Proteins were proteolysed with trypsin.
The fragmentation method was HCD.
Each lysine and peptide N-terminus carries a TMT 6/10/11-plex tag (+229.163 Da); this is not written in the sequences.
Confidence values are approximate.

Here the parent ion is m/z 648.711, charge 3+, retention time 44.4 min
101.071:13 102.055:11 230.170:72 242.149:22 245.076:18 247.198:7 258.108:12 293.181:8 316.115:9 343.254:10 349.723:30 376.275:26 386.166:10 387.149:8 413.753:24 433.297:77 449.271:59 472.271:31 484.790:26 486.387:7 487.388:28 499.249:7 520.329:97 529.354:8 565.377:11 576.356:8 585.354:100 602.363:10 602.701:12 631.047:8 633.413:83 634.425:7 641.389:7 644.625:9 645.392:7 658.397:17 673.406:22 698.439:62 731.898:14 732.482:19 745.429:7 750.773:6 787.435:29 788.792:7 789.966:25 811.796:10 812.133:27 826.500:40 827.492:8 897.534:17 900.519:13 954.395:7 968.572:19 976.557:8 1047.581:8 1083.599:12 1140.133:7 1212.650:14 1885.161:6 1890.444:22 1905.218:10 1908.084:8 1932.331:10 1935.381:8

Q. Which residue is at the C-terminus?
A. Lysine, K.

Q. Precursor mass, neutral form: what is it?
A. Evaluating 3 × (m/z − 1.00728) gives 1943.111 Da.

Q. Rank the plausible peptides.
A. GNAIIQAADEVLSGK (prob. 0.90)

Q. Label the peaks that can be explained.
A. imm. Q at 101.071 | imm. E at 102.055 | cleaved tag at 230.170 | internal-IQ at 242.149 | internal-DE at 245.076 | internal-AAD at 258.108 | internal-ADE at 316.115 | y1 at 376.275 | internal-QAAD at 386.166 | internal-AADE at 387.149 | y2 at 433.297 | b3 at 472.271 | y3 at 520.329 | b4 at 585.354 | y4 at 633.413 | b5 at 698.439 | y5 at 732.482 | b6 at 826.500 | b7 at 897.534 | b8 at 968.572 | y7 at 976.557 | y8 at 1047.581 | b9 at 1083.599 | b10 at 1212.650

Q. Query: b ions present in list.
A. b3, b4, b5, b6, b7, b8, b9 and b10.

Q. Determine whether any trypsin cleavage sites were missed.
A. No site was missed.

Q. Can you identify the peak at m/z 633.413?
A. Peak m/z 633.413 -> y4: the last 4 residues (LSGK), charge 1+.

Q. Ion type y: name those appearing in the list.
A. y1, y2, y3, y4, y5, y7 and y8.